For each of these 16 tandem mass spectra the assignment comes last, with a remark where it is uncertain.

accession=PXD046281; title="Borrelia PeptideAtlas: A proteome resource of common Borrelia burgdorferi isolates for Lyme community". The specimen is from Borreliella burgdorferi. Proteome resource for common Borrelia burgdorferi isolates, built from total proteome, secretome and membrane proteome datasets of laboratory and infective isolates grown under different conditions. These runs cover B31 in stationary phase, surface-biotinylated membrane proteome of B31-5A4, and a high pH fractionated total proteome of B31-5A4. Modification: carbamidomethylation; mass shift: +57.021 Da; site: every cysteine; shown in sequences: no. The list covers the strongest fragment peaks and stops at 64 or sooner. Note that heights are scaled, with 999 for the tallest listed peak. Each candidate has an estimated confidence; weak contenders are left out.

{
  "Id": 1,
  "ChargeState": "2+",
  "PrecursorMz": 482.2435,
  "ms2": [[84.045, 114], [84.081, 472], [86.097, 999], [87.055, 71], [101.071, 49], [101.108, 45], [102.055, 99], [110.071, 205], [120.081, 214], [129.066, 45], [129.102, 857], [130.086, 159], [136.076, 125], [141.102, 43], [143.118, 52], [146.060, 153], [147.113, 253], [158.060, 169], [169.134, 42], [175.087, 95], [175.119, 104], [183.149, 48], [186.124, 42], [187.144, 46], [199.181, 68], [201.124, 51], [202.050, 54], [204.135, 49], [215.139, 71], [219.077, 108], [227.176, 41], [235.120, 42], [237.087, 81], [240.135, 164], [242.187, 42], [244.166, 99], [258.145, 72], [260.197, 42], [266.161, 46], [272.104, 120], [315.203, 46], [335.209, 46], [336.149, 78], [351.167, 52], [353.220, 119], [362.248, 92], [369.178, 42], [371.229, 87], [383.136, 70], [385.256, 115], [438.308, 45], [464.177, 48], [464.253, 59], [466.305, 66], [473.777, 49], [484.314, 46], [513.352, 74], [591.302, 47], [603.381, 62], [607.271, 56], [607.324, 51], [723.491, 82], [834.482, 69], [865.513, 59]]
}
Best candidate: no peptide assigned

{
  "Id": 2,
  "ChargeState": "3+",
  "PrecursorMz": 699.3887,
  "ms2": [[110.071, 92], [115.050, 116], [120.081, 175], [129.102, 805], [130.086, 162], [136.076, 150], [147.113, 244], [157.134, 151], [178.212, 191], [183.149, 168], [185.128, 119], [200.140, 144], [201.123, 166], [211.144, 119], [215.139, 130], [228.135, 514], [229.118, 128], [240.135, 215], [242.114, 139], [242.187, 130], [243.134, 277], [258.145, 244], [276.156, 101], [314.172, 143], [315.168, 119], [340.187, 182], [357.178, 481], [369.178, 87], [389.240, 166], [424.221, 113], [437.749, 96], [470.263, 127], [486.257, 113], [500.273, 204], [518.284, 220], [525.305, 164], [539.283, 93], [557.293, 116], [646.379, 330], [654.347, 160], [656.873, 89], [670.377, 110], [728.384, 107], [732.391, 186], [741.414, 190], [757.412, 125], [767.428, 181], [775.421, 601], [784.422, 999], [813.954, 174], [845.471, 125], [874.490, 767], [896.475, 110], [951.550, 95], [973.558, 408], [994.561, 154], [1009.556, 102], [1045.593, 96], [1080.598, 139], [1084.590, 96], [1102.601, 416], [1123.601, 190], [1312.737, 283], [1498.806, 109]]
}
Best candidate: [+42.0106]-ALELKGEPLEVVEKELEK isolated at M+1
Probability: 0.99
PTMs: acetylation on the N-terminus
Formula: C94H159N21O32
Monoisotopic mass: 2094.1460 Da
Order not shown by the fragments: A1-L4, G6-E7, P8-L9
Ion assignments: {"129.10": "y1-H2O", "130.09": "y1-NH3", "147.11": "y1", "258.15": "y2-H2O", "276.16": "y2", "315.17": "internal-KGE", "340.19": "internal-EPL", "389.24": "y3", "437.75": "y7^2+", "486.26": "internal-VEKE", "500.27": "y4-H2O", "518.28": "y4", "646.38": "y5", "656.87": "y11^2+", "757.41": "y6-H2O", "775.42": "y6", "813.95": "y14^2+", "874.49": "y7", "973.56": "y8", "1084.59": "y9-H2O", "1102.60": "y9", "1312.74": "y11", "1498.81": "y13"}

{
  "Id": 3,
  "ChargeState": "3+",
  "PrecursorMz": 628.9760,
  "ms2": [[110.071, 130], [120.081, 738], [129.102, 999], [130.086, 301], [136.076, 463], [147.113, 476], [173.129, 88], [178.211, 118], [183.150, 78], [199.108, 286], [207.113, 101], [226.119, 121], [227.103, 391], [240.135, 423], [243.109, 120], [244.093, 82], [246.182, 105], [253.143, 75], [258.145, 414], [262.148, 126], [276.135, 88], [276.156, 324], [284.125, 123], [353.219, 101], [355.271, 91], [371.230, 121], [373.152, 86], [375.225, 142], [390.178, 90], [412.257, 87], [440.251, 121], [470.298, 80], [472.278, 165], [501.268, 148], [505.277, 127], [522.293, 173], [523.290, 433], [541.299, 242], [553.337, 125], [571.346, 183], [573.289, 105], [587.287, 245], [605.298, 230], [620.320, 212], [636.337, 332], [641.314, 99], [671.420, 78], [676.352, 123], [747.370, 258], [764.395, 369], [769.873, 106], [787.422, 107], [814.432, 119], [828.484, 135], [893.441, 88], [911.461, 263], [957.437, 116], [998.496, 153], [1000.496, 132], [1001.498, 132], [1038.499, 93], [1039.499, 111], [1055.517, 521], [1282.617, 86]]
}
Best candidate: not identified

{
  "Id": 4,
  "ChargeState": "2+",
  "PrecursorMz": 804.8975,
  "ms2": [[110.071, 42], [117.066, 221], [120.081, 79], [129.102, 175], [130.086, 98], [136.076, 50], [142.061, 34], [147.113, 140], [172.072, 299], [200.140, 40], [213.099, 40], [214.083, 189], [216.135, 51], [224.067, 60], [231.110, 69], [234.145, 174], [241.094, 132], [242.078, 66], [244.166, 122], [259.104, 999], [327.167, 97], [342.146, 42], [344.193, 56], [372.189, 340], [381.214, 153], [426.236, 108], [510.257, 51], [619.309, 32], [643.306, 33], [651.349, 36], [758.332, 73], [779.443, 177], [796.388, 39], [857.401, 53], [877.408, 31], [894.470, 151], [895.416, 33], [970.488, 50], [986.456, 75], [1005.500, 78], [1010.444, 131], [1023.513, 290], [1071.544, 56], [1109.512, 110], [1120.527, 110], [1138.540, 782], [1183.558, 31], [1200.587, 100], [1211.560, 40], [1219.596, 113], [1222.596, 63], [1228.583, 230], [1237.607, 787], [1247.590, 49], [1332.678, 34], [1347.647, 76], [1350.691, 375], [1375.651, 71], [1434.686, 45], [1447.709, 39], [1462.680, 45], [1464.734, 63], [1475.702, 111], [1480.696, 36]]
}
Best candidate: no peptide assigned

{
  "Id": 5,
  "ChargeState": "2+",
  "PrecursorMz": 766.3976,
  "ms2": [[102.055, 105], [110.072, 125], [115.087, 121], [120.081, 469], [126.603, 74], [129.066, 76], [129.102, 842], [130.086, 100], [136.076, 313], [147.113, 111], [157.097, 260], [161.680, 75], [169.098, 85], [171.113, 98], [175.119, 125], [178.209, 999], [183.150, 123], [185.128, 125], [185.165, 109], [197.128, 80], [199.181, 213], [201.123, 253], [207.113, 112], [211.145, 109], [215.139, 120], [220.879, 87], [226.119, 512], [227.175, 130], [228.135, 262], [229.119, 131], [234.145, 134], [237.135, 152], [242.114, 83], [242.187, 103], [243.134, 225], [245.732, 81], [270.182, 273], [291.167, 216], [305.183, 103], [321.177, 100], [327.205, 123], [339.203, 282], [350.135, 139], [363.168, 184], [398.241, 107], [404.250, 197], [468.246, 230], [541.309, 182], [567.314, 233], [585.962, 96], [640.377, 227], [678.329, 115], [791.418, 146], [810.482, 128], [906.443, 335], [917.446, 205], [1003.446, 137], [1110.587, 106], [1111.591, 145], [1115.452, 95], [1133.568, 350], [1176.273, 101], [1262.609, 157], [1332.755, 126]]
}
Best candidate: none found

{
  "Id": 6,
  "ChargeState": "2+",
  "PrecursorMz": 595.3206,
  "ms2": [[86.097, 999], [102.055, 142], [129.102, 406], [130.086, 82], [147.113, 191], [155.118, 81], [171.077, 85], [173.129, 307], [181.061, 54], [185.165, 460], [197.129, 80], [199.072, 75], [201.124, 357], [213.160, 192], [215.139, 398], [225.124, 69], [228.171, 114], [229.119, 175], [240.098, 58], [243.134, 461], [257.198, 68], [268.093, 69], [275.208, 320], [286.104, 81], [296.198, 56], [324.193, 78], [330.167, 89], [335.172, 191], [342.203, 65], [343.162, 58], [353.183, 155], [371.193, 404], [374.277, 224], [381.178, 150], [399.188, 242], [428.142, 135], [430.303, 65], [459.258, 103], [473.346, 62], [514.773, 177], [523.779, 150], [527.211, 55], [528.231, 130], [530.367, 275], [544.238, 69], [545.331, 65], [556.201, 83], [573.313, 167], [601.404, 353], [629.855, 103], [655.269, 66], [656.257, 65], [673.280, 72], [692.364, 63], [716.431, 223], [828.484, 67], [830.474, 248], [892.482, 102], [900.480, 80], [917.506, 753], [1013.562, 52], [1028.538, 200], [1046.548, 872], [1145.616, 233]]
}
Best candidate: [+42.0106]-VESNDAGVVKK isolated at M+2
Probability: 0.99
PTMs: acetylation on the N-terminus
Formula: C50H86N14O19
Monoisotopic mass: 1186.6194 Da
Order not shown by the fragments: none
Ion assignments: {"102.06": "immonium E", "129.10": "y1-H2O", "130.09": "y1-NH3", "147.11": "y1", "228.17": "internal-VK", "243.13": "a2", "257.20": "y2-H2O", "275.21": "y2", "330.17": "a3", "343.16": "internal-DAGV", "374.28": "y3", "459.26": "y9^2+", "473.35": "y4", "514.77": "y10-H2O^2+", "523.78": "y10^2+", "530.37": "y5", "601.40": "y6", "716.43": "y7", "830.47": "y8", "900.48": "y9-NH3", "917.51": "y9", "1028.54": "y10-H2O", "1046.55": "y10"}

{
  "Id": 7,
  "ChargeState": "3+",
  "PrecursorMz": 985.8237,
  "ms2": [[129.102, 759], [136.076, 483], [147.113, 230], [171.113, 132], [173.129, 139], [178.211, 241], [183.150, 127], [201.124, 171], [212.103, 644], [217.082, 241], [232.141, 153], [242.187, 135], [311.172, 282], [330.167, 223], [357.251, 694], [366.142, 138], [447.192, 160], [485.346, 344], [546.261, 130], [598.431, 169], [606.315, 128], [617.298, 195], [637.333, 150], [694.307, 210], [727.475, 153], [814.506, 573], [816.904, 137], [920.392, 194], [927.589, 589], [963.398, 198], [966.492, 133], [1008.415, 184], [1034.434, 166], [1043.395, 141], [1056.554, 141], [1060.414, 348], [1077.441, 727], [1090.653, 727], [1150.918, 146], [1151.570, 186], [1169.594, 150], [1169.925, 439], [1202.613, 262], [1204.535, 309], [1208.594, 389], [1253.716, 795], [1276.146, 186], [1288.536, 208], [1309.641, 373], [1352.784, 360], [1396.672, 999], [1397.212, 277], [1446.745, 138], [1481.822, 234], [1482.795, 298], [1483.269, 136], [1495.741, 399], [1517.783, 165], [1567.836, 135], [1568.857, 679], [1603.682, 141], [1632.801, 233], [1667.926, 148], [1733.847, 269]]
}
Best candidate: [+42.0106]-N[+0.9840]DKW[+15.9949]TGW[+15.9949]NPNVSEVYYLSELKPIK
Probability: 0.60
Not ruled out: [+42.0106]-NDKW[+15.9949]TGW[+15.9949]N[+0.9840]PNVSEVYYLSELKPIK, 0.30
Positional isomers that this scan does not fully resolve.
Ion assignments under the best match: {"129.10": "y1-H2O", "136.08": "immonium Y", "147.11": "y1", "173.13": "internal-LS-CO", "201.12": "internal-LS", "212.10": "internal-NP", "217.08": "internal-SE", "242.19": "y2-H2O", "311.17": "internal-PNV", "330.17": "internal-LSE", "357.25": "y3", "485.35": "y4", "598.43": "y5", "694.31": "b11^2+", "727.48": "y6", "814.51": "y7", "927.59": "y8", "963.40": "b7", "1060.41": "b8-NH3", "1077.44": "b8", "1090.65": "y9", "1253.72": "y10", "1288.54": "b10", "1352.78": "y11", "1396.67": "b23-NH3^2+", "1481.82": "y12", "1568.86": "y13", "1603.68": "b13", "1667.93": "y14"}

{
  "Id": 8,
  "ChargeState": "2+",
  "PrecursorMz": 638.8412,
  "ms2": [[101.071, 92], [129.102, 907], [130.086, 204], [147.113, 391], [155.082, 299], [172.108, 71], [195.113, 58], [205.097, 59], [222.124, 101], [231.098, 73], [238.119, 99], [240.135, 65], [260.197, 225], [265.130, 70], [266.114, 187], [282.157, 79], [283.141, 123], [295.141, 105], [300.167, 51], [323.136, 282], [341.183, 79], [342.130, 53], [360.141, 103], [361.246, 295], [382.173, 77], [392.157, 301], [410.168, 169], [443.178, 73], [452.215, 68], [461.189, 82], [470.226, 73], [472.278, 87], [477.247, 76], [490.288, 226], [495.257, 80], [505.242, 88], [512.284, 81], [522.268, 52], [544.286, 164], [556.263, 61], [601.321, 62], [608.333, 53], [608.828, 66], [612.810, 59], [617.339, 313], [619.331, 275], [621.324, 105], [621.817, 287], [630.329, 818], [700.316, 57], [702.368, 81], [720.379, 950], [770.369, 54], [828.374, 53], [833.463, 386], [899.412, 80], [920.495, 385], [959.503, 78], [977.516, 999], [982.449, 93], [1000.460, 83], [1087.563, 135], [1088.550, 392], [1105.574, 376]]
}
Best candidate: unassigned

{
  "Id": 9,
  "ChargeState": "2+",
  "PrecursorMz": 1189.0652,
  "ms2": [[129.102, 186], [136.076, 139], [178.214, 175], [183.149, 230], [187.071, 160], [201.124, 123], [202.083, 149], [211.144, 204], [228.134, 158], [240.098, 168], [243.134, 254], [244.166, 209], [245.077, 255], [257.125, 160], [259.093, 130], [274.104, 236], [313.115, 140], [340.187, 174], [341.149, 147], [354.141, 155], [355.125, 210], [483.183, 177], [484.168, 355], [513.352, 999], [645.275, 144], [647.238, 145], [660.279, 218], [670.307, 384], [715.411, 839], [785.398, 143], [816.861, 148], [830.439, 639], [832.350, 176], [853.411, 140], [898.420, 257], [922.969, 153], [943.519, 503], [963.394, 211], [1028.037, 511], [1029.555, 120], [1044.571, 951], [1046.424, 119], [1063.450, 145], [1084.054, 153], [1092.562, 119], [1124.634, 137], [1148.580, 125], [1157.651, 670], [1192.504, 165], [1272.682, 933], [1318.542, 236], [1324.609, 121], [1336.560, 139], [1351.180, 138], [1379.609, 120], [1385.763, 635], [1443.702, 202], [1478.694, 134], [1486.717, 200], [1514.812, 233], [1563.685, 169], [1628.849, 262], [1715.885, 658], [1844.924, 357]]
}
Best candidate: [-18.0106]-EEPIES[+79.9663]NEIDLTIDSDLRPK isolated at M+2
Probability: 0.90
PTMs: cyclisation to pyroglutamate on the N-terminus and phosphorylation on S6
Formula: C98H160N25O41P
Monoisotopic mass: 2374.0941 Da
Order not shown by the fragments: E1-E5, S15-D16, L17-R18, P19-K20
Ion assignments: {"129.10": "y1-H2O", "183.15": "internal-PI-CO", "211.14": "internal-PI", "243.13": "internal-IE", "244.17": "y2", "340.19": "internal-EPI", "513.35": "y4", "715.41": "y6", "830.44": "y7", "898.42": "y15^2+", "943.52": "y8", "1044.57": "y9", "1157.65": "y10", "1272.68": "y11", "1385.76": "y12", "1514.81": "y13", "1628.85": "y14"}

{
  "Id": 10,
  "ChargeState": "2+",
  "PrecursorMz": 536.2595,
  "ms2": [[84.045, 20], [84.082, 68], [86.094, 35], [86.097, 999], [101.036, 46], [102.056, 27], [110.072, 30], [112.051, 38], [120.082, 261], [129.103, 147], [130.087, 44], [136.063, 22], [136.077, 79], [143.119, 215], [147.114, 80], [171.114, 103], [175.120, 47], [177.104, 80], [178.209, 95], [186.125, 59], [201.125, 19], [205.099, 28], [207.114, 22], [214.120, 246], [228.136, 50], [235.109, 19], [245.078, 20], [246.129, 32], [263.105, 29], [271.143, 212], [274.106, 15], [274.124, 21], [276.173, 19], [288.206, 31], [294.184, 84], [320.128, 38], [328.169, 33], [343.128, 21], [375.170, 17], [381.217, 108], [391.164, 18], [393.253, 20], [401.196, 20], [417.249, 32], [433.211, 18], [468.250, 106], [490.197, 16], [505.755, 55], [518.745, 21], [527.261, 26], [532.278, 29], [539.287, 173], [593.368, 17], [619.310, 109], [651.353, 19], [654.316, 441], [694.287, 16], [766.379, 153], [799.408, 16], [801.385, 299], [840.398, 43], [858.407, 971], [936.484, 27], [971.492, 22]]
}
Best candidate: [+42.0106]-GLGFDASSFK isolated at M+1
Probability: 0.90
PTMs: acetylation on the N-terminus
Formula: C49H71N11O16
Monoisotopic mass: 1069.5080 Da
Order not shown by the fragments: none
Ion assignments: {"84.08": "immonium K-NH3", "86.10": "immonium L/I", "120.08": "immonium F", "129.10": "y1-H2O", "130.09": "y1-NH3", "143.12": "internal-LG-CO", "147.11": "y1", "171.11": "internal-LG", "177.10": "internal-GF-CO", "205.10": "internal-GF", "207.11": "internal-SF-CO", "235.11": "internal-SF", "263.11": "internal-FD", "274.11": "internal-DAS", "276.17": "y2-H2O", "294.18": "y2", "320.13": "internal-GFD", "381.22": "y3", "391.16": "internal-GFDA", "401.20": "y7^2+", "433.21": "internal-LGFD", "468.25": "y4", "539.29": "y5", "654.32": "y6", "801.39": "y7", "840.40": "y8-H2O", "858.41": "y8", "971.49": "y9"}

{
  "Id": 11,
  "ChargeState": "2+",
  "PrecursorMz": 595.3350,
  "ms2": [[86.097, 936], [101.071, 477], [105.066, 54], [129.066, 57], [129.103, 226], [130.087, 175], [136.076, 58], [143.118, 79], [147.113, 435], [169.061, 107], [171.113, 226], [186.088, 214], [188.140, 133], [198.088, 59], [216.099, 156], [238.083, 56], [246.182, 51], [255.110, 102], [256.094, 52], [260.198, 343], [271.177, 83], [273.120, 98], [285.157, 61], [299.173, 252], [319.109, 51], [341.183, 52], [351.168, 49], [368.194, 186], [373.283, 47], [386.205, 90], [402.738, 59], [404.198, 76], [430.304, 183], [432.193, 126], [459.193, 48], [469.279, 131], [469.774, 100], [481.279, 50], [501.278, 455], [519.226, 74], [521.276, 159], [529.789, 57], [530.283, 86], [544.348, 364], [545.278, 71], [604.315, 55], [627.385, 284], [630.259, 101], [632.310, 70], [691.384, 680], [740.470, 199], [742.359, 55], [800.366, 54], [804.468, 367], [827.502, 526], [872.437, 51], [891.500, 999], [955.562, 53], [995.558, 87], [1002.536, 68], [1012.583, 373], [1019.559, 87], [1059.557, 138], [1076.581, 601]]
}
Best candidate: IGQSIM[+15.9949]NGIIK
Probability: 0.99
PTMs: oxidation on M6
Formula: C51H92N14O16S
Monoisotopic mass: 1188.6536 Da
Error: +1.5 ppm
Order not shown by the fragments: none
Ion assignments: {"86.10": "immonium L/I", "101.07": "immonium Q", "129.10": "y1-H2O", "130.09": "y1-NH3", "143.12": "a2", "147.11": "y1", "171.11": "b2", "186.09": "internal-GQ", "198.09": "internal-QS-H2O", "216.10": "internal-QS", "255.11": "internal-GQS-H2O", "260.20": "y2", "271.18": "a3", "273.12": "internal-GQS", "285.16": "internal-NGI", "299.17": "b3", "319.11": "internal-M[+15.9949]NG", "368.19": "b4-H2O", "373.28": "y3", "386.21": "b4", "402.74": "y7^2+", "430.30": "y4", "432.19": "internal-IM[+15.9949]NG", "481.28": "b5-H2O", "501.28": "y9-H2O^2+", "529.79": "y10-H2O^2+", "530.28": "y10-NH3^2+", "544.35": "y5", "627.39": "y6-CH4SO", "691.38": "y6", "740.47": "y7-CH4SO", "742.36": "b7-H2O", "800.37": "b8-NH3", "804.47": "y7", "827.50": "y8-CH4SO", "891.50": "y8", "955.56": "y9-CH4SO", "1002.54": "y9-NH3", "1012.58": "y10-CH4SO", "1019.56": "y9", "1059.56": "y10-NH3", "1076.58": "y10"}

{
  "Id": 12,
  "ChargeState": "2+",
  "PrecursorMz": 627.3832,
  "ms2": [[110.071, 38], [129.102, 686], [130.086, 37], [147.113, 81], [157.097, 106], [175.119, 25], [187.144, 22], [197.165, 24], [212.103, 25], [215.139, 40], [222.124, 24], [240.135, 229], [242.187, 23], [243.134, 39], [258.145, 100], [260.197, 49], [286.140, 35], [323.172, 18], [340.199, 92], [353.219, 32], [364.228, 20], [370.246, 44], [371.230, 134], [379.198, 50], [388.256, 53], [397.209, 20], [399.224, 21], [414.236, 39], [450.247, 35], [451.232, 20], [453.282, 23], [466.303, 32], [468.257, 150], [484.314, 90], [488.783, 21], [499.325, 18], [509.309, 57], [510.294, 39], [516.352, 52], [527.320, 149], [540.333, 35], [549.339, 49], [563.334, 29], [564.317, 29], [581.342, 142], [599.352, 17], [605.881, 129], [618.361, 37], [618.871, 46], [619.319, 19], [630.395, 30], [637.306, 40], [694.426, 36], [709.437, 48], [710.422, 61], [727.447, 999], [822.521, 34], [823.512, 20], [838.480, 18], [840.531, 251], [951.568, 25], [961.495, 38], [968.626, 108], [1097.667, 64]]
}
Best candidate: [+42.0106]-IEKIPNKQIK isolated at M+1
Probability: 0.90
PTMs: acetylation on the N-terminus
Formula: C57H101N15O16
Monoisotopic mass: 1251.7551 Da
Order not shown by the fragments: none
Ion assignments: {"129.10": "y1-H2O", "130.09": "y1-NH3", "147.11": "y1", "212.10": "internal-PN", "240.14": "internal-EK-H2O", "242.19": "y2-H2O", "258.15": "internal-EK", "260.20": "y2", "340.20": "internal-PNK", "364.23": "y6^2+", "370.25": "y3-H2O", "371.23": "y3-NH3", "388.26": "y3", "453.28": "internal-KIPN", "468.26": "internal-PNKQ", "499.33": "y4-NH3", "516.35": "y4", "540.33": "y9-H2O^2+", "549.34": "y9^2+", "581.34": "internal-PNKQI", "630.40": "y5", "710.42": "y6-NH3", "727.45": "y6", "823.51": "y7-NH3", "840.53": "y7", "968.63": "y8", "1097.67": "y9"}

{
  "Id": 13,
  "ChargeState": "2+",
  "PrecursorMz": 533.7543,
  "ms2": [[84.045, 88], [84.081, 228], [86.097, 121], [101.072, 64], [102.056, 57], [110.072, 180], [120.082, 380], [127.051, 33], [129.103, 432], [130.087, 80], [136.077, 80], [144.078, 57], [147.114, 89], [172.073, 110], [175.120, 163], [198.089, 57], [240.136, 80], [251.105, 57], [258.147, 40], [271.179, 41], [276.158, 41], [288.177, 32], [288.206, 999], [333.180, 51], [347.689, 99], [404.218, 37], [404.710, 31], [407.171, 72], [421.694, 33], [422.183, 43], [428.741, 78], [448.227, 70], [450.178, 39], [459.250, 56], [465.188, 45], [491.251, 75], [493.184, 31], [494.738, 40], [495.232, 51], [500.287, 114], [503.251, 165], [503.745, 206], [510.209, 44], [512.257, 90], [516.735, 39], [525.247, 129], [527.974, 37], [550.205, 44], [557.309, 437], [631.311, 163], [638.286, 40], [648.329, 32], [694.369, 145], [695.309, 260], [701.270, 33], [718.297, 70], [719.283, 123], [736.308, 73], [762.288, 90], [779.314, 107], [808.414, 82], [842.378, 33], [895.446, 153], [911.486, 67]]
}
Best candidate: [+42.0106]-Q[+0.9840]SNHGPDLR
Probability: 0.75
Not ruled out: [+42.0106]-QSNHGPDLR isolated at M+1, 0.10
Deamidation and a 13C precursor both add about 1 Da.
Ion assignments under the best match: {"86.10": "immonium L/I", "110.07": "immonium H", "175.12": "y1", "271.18": "y2-NH3", "288.21": "y2", "347.69": "y6^2+", "404.71": "y7^2+", "407.17": "internal-HGPD", "448.23": "y8^2+", "500.29": "y4", "557.31": "y5", "694.37": "y6", "808.41": "y7", "895.45": "y8"}

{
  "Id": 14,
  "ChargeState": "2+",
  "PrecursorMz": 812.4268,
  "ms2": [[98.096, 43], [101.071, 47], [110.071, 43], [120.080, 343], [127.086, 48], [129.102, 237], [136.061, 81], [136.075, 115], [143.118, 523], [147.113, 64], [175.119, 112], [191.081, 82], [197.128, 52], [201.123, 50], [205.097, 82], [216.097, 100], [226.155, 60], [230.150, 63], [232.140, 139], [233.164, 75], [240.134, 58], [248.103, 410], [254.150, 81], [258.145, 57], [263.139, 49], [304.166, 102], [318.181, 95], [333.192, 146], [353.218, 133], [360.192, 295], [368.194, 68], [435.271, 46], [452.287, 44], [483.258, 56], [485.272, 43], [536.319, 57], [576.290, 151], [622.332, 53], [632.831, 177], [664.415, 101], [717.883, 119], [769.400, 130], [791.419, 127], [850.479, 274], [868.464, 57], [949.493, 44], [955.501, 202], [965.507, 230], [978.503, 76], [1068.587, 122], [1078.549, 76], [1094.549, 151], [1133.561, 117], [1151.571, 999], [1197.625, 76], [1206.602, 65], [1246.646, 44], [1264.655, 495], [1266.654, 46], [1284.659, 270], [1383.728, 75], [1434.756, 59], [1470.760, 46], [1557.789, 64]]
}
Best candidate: no reliable match

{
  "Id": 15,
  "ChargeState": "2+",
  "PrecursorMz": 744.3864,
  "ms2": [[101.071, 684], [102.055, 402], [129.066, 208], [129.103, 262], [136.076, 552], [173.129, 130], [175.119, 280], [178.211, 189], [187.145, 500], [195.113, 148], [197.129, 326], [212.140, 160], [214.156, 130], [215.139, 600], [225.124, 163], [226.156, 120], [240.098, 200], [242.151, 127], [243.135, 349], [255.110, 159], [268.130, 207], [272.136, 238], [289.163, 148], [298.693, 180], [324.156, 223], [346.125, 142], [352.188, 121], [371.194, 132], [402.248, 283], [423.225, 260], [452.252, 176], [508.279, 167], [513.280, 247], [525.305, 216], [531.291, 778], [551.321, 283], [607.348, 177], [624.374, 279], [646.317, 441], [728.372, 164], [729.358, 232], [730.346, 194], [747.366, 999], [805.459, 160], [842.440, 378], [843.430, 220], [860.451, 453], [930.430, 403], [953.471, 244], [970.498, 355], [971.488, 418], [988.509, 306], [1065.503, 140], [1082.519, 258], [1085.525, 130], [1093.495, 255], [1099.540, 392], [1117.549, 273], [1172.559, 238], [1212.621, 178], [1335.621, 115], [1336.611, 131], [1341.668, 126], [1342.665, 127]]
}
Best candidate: none found

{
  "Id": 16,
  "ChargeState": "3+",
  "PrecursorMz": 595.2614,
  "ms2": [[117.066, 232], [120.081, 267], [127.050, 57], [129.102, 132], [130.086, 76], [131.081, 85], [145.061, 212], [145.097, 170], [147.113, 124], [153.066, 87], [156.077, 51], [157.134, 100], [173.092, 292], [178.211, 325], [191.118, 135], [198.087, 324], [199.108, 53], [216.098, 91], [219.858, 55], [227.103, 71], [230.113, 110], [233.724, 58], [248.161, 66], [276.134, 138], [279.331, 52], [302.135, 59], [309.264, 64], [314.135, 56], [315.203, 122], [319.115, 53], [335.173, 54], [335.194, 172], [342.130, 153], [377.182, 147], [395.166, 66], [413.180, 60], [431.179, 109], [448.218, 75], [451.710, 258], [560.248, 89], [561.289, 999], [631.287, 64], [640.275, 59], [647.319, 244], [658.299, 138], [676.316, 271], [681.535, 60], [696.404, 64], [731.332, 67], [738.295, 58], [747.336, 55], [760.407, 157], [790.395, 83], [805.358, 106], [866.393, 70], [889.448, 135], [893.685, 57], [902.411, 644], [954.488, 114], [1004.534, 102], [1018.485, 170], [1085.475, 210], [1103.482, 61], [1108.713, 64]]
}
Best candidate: [+42.0106]-GSAFGAM[+15.9949]SNPEDPESTK isolated at M+1
Probability: 0.90
PTMs: acetylation on the N-terminus and oxidation on M7
Formula: C73H111N19O31S
Monoisotopic mass: 1781.7414 Da
Order not shown by the fragments: G1-M7, S8-N9, P13-E14
Ion assignments: {"120.08": "immonium F", "129.10": "y1-H2O", "130.09": "y1-NH3", "147.11": "y1", "230.11": "a3", "248.16": "y2", "276.13": "internal-AFG", "314.14": "internal-PES", "335.19": "y3", "342.13": "internal-PED", "451.71": "y8^2+", "561.29": "y5", "658.30": "y6-H2O", "676.32": "y6", "805.36": "y7", "902.41": "y8", "1085.48": "y10-H2O", "1103.48": "y10"}